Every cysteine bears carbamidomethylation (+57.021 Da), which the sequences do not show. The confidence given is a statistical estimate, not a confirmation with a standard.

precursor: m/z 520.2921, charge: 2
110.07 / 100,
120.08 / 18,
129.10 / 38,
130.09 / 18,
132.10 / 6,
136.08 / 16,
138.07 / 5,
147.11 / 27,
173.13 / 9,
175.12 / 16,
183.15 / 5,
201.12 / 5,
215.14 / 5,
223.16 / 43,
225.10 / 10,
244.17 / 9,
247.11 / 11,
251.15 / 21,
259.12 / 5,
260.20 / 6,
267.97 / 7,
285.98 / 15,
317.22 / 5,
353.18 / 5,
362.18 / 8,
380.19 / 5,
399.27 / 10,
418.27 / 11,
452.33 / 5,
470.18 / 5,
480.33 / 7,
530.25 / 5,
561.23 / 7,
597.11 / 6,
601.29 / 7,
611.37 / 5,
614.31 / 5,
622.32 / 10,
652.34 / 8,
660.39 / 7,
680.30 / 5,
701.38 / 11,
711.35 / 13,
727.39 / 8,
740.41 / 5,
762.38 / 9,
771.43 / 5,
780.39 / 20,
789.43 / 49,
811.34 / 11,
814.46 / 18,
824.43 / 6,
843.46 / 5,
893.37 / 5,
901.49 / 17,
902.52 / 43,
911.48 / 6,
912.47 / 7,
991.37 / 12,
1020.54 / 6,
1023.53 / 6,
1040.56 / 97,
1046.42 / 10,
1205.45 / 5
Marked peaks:
147.11: y1+
260.20: y2+
418.27: y4+
660.39: y6+
789.43: y7+
902.52: y8+
251.15: b2+
380.19: b3+
622.32: b5+
780.39: b7+
129.10: y1-H2O+
130.09: y1-NH3+
201.12: y4-NH3++
771.43: y7-H2O+
362.18: b3-H2O+
762.38: b7-H2O+
223.16: a2+
110.07: imm. H
Top hit: HLEIEASIK
Certainty: possible, 45%
Also possible: HLIEEASIK, unlikely, 30%
The order of two neighbouring residues is in doubt.
Measured neutral mass: 1038.570 Da

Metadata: The protease here was trypsin. What were the spectra measured on? Orbitrap Exploris 480.